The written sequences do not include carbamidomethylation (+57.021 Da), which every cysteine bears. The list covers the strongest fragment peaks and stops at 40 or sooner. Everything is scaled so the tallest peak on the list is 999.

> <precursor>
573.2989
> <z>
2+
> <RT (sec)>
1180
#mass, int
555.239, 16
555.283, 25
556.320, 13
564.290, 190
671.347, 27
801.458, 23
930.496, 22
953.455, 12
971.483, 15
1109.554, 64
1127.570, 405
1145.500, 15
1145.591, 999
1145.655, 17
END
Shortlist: {"QSELDELRR": "90%"}
Chemical formula: C46H80N16O18
Precursor mass error: -0.4 ppm
Bond coverage: 3 of 8
From protein: Sec-independent protein translocase protein TatB (tatB, B8GX56)
Organism: Caulobacter vibrioides
Explained peaks: 555.239 -> b5-H2O, 556.320 -> y4-NH3, 564.290 -> parent-H2O(2+), 671.347 -> y5-NH3, 801.458 -> y6, 930.496 -> y7, 953.455 -> b8-H2O, 971.483 -> b8, 1145.591 -> parent

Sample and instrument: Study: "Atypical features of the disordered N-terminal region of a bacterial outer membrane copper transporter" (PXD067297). Sample from Caulobacter vibrioides NA1000. Sample conditions: strain: NA1000; medium: PYE. Digestion enzyme: trypsin. Analysis was carried out on timsTOF Pro.